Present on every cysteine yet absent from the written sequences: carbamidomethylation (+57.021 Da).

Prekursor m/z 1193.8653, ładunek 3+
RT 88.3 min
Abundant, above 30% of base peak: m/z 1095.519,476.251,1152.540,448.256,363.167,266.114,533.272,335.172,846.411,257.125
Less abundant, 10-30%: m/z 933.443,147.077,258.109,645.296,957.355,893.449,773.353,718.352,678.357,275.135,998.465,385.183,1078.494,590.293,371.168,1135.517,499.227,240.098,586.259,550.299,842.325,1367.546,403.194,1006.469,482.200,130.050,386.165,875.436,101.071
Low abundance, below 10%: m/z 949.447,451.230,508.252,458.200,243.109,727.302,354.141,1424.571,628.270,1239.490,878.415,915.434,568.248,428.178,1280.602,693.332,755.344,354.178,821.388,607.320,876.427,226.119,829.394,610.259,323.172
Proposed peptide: [Gln->pyro-Glu]-QGPPLGGQQSQPSAGDGNQDDGPQQGPPQQGGQQQQ
Certainty: fairly confident, 90%
Mods: cyclisation to pyroglutamate on the N-terminus
Precursor error: +2.7 ppm
Matched intensity: 79%
Bonds covered: 17 of 35
Order not fixed by the main ion series: Q1-P3, Q11-Q24, P28-Q29, G31-Q33
Marked peaks: 101.071 (imm Q); 130.050 (y1-NH3); 147.077 (y1); 226.119 (int(QP)); 243.109 (int(NQ)); 257.125 (y2-H2O); 258.109 (y2-NH3); 266.114 (b3); 275.135 (y2); 323.172 (int(PPQ)); 335.172 (a4); 354.178 (int(PQQ)); 363.167 (b4); 371.168 (int(GGQQ)); 385.183 (y3-H2O); 386.165 (y3-NH3); 403.194 (y3); 428.178 (int(PSAGD)); 448.256 (a5); 451.230 (int(PPQQ)); 476.251 (b5); 508.252 (int(PQQGP)); 533.272 (b6); 550.299 (int(PPLGGQ)); 590.293 (b7); 628.270 (y6-NH3); 645.296 (y6); 718.352 (b8); 773.353 (y7); 846.411 (b9); 915.434 (b10-H2O); 933.443 (b10); 998.465 (y9); 1078.494 (y10-NH3); 1095.519 (y10); 1135.517 (y11-NH3); 1152.540 (y11); 1280.602 (y12)

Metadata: The analysed material came from Homo sapiens. Fragmentation type: HCD.